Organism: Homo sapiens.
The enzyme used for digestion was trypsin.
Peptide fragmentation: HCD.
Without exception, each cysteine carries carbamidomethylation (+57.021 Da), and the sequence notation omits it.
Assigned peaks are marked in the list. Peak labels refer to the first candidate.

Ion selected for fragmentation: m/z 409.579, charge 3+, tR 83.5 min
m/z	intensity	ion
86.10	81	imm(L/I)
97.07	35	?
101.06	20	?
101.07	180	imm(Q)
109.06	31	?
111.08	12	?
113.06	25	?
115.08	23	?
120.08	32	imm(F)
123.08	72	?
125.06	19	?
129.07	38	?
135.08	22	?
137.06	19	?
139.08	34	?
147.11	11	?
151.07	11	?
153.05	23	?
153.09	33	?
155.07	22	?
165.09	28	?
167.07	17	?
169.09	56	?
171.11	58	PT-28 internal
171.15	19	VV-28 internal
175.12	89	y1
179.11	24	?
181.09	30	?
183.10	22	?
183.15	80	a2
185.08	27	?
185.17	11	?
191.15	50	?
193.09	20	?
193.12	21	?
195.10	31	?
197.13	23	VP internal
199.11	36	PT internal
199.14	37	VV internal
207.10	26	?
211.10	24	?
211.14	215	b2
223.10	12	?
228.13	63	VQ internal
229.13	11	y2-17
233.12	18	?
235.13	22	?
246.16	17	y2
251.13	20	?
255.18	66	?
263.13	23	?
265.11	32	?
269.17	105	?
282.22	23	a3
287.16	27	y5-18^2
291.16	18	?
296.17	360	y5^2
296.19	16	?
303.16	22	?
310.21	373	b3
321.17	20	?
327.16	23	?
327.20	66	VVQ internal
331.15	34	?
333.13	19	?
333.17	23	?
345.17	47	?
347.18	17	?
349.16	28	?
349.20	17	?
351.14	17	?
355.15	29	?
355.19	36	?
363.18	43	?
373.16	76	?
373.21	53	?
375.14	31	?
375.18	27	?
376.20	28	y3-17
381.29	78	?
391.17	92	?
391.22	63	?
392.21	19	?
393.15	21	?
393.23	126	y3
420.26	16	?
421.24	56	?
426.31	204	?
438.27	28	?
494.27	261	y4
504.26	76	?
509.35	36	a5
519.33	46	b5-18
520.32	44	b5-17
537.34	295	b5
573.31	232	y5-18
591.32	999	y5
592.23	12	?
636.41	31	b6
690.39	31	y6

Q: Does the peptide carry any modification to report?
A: None.

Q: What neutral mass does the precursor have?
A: The expression (m/z − 1.00728) × 3 evaluates to 1225.715 Da.

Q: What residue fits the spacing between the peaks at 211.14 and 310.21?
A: The step is 99.07; valine (V) has residue mass 99.07 and matches it.

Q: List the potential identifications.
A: {"PLVVQVPTFAR": "almost certain, 99%"}

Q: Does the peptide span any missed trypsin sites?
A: Zero missed sites.

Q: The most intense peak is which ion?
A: Peak at m/z 591.32, assigned y5: the last 5 residues (PTFAR), charge 1+.